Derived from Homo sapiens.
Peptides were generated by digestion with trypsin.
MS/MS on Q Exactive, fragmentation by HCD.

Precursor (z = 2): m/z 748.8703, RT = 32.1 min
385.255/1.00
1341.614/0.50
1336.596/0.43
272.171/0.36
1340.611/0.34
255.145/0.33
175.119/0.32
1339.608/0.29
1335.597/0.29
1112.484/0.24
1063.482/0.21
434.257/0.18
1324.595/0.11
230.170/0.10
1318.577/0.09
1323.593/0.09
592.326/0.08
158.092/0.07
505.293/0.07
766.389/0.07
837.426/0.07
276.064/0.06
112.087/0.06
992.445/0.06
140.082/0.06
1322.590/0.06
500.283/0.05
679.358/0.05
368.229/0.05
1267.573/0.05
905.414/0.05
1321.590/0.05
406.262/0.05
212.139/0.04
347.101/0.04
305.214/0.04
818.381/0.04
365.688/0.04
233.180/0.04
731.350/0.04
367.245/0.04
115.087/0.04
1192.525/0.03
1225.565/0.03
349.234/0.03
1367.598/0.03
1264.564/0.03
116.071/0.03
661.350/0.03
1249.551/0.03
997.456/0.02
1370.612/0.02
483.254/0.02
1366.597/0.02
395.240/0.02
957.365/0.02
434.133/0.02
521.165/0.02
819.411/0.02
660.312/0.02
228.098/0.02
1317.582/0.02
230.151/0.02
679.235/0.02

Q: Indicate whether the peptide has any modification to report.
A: Yes. Mods: a TMTpro tag on the N-terminus and carbamidomethylation on C7.

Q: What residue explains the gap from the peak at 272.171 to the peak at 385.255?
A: Subtraction gives 113.084, which matches the residue mass of leucine or isoleucine (L/I) (113.084).

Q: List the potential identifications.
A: [+304.2071]-EASSSAC[+57.0215]DLPR
Confidence: 99%

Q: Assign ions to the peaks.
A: 112.087 (immonium R-NH3) | 158.092 (y1-NH3) | 175.119 (y1) | 255.145 (y2-NH3) | 272.171 (y2) | 276.064 (int C[+57.0215]D) | 305.214 (tag ion) | 347.101 (int AC[+57.0215]D) | 367.245 (y3-H2O) | 368.229 (y3-NH3) | 385.255 (y3) | 406.262 (a1) | 434.133 (int SAC[+57.0215]D) | 434.257 (b1) | 483.254 (y4-NH3) | 500.283 (y4) | 505.293 (b2) | 592.326 (b3) | 660.312 (y5) | 661.350 (b4-H2O) | 679.358 (b4) | 731.350 (y6) | 766.389 (b5) | 818.381 (y7) | 819.411 (b6-H2O) | 837.426 (b6) | 905.414 (y8) | 992.445 (y9) | 997.456 (b7) | 1063.482 (y10) | 1112.484 (b8) | 1225.565 (b9)

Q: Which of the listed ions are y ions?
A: y1, y2, y3, y4, y5, y6, y7, y8, y9 and y10.

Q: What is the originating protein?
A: 2-aminoethanethiol dioxygenase (ADO, Q96SZ5), residues 233 to 243.

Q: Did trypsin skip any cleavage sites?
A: None were missed.